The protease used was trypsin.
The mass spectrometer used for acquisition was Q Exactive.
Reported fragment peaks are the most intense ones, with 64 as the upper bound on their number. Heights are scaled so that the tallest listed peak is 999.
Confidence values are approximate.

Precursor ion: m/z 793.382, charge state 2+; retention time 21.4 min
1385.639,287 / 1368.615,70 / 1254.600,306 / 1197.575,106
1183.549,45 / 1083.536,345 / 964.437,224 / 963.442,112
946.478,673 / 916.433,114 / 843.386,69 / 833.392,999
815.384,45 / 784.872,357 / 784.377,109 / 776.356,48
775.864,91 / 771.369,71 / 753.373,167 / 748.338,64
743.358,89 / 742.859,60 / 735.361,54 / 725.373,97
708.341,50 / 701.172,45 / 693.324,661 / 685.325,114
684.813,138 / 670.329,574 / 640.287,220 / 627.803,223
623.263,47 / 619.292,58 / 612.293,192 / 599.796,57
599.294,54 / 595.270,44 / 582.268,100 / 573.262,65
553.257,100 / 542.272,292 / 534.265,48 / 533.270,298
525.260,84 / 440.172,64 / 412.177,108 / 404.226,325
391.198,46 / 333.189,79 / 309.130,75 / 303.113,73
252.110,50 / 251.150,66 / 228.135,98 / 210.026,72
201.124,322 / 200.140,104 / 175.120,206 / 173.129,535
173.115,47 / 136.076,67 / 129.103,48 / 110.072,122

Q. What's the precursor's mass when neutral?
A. It comes to 1584.749 Da, via (m/z − 1.00728) × 2.

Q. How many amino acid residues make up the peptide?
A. Length: 14 residues.

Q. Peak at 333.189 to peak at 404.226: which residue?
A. Here the gap is 71.037, a match for alanine (A) with its residue mass of 71.037.

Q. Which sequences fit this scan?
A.
1) TVMGNHLYHEAASR - almost certain, 99%

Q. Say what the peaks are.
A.
| m/z | ion |
|---|---|
| 110.07 | imm(H) |
| 136.08 | imm(Y) |
| 173.13 | a2 |
| 175.12 | y1 |
| 201.12 | b2 |
| 251.15 | internal HL |
| 252.11 | internal NH |
| 303.11 | internal MGN |
| 309.13 | internal GNH |
| 333.19 | y3 |
| 404.23 | y4 |
| 440.17 | internal MGNH |
| 533.27 | y5 |
| 542.27 | y9++ |
| 599.29 | y10++ |
| 599.80 | y10++ 13C |
| 612.29 | a6 |
| 619.29 | y11-NH3++ |
| 623.26 | b6-NH3 |
| 627.80 | y11++ |
| 640.29 | b6 |
| 670.33 | y6 |
| 684.81 | y12-NH3++ |
| 693.32 | y12++ |
| 725.37 | a7 |
| 735.36 | b7-H2O |
| 742.86 | y13++ |
| 743.36 | y13++ 13C |
| 753.37 | b7 |
| 784.38 | precursor-H2O++ |
| 784.87 | precursor-NH3++ |
| 815.38 | y7-H2O |
| 833.39 | y7 |
| 916.43 | b8 |
| 946.48 | y8 |
| 1083.54 | y9 |
| 1197.58 | y10 |
| 1254.60 | y11 |
| 1368.62 | y12-NH3 |
| 1385.64 | y12 |

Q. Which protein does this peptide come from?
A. Uncharacterized protein (FUG_LOCUS578, A0A2H3FQ33, Gibberella zeae), residues 49 to 62.

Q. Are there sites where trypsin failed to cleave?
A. Missed sites: 0.

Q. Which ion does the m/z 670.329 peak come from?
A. The peak at m/z 670.329 is the ion y6, which here means the last 6 residues (HEAASR), charge 1+.